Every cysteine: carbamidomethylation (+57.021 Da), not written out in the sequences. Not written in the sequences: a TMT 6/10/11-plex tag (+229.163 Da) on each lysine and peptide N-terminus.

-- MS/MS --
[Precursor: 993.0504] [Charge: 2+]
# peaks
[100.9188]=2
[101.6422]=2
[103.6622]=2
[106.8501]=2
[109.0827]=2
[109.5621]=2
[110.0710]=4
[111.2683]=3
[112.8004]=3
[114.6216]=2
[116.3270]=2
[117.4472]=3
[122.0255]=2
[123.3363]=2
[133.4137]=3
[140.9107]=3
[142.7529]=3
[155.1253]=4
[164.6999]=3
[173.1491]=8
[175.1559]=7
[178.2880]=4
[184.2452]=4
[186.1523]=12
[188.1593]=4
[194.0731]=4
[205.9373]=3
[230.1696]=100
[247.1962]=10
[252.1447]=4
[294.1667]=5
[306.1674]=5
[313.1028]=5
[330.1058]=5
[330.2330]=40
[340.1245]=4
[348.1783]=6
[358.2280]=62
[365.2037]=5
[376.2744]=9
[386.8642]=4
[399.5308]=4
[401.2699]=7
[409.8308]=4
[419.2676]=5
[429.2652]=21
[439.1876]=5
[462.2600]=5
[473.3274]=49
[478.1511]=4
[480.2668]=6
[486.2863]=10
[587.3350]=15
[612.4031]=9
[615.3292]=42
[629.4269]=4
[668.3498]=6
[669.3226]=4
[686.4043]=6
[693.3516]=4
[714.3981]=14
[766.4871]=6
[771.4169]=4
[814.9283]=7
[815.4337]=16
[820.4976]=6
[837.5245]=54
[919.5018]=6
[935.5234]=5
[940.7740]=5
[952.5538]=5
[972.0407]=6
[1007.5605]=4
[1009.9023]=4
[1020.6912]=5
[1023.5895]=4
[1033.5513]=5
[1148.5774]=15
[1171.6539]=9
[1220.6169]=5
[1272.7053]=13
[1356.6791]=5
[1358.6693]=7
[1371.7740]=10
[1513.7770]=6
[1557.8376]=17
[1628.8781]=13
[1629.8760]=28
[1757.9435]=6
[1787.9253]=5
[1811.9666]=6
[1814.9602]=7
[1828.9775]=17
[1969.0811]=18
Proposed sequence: QAGEVTFADAHRPK 0.99
Calculated monoisotopic mass: 1984.0896 Da | Source protein: Serine/arginine-rich splicing factor 5 (Srsf5, O35326) | Location: 130-143 | Species: Mus musculus | Neutral mass: 1984.086 Da | Stretches of unproven order: T6-F7
What each peak is: 110.0710 -> immonium H | 230.1696 -> intact tag | 294.1667 -> int. HR | 330.2330 -> a1+ | 358.2280 -> b1+ | 365.2037 -> int. AHR | 376.2744 -> y1+ | 401.2699 -> a2+ | 429.2652 -> b2+ | 462.2600 -> int. AHRP | 473.3274 -> y2+ | 486.2863 -> b3+ | 587.3350 -> a4+ | 612.4031 -> y3-NH3+ | 615.3292 -> b4+ | 629.4269 -> y3+ | 686.4043 -> a5+ | 714.3981 -> b5+ | 766.4871 -> y4+ | 820.4976 -> y5-NH3+ | 837.5245 -> y5+ | 935.5234 -> y6-NH3+ | 952.5538 -> y6+ | 1023.5895 -> y7+ | 1033.5513 -> b8+ | 1148.5774 -> b9+ | 1356.6791 -> b11+

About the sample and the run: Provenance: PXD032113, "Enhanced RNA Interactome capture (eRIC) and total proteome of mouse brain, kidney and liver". organism=Mus musculus. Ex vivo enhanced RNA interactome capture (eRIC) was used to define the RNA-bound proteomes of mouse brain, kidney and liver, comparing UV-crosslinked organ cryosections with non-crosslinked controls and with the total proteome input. Conditions of this sample: strain: C57BL/6J; genotype: wild type. Peptides were generated by digestion with trypsin. What were the spectra measured on? Orbitrap Fusion Lumos.